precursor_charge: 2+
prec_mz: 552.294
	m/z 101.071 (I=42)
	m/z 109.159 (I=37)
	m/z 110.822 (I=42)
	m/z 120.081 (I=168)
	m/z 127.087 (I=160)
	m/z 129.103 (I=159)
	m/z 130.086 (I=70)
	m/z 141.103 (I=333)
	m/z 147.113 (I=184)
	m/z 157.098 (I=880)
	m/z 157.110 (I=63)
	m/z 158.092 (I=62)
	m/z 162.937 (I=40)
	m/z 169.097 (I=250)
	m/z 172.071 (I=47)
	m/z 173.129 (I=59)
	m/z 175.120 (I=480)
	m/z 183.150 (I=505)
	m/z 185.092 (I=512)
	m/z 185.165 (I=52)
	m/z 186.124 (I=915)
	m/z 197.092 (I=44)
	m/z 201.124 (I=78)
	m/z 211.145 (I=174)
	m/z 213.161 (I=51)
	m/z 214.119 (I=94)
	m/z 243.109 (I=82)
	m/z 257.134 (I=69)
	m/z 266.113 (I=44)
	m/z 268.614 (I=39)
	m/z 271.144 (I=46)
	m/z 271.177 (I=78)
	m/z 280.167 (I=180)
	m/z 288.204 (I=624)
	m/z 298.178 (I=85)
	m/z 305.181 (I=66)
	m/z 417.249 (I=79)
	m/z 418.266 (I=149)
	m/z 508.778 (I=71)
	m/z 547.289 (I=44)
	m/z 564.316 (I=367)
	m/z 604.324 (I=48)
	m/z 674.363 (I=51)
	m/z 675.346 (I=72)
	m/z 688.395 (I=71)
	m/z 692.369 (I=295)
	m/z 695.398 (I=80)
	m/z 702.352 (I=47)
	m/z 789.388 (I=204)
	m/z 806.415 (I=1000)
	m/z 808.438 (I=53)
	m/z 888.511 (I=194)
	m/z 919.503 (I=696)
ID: SPLNQFEIR (high)
Theoretical neutral mass: 1102.5771 Da; Share of listed intensity explained: 66%; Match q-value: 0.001
Ions assigned:
* 806.415 = y6+
* 157.098 = a2+
* 919.503 = y7+
* 288.204 = y2+
* 185.092 = b2+
* 183.150 = int PL-CO
* 175.120 = y1+
* 564.316 = y4+
* 692.369 = y5+
* 789.388 = y6-NH3+
* 280.167 = b3-H2O+
* 211.145 = int PL
* 120.081 = Imm-F
* 298.178 = b3+
* 243.109 = int NQ
* 417.249 = y3+
* 271.177 = y2-NH3+
* 675.346 = y5-NH3+
* 508.778 = y8++
* 157.110 = y1-H2O+
* 158.092 = y1-NH3+
* 674.363 = y5-H2O+
* 547.289 = y4-NH3+
* 101.071 = Imm-Q

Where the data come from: The specimen is from Neurospora crassa. Conditions of this sample: strain: FGSC 2489; genotype: wild type; medium: Vogel's salts, pre-grown on 2% sucrose; treatment: cellobiose; dose: 0.5%; time: 2 minute. The peptides come from proteins digested with trypsin. Measurements were performed with Q Exactive as the instrument.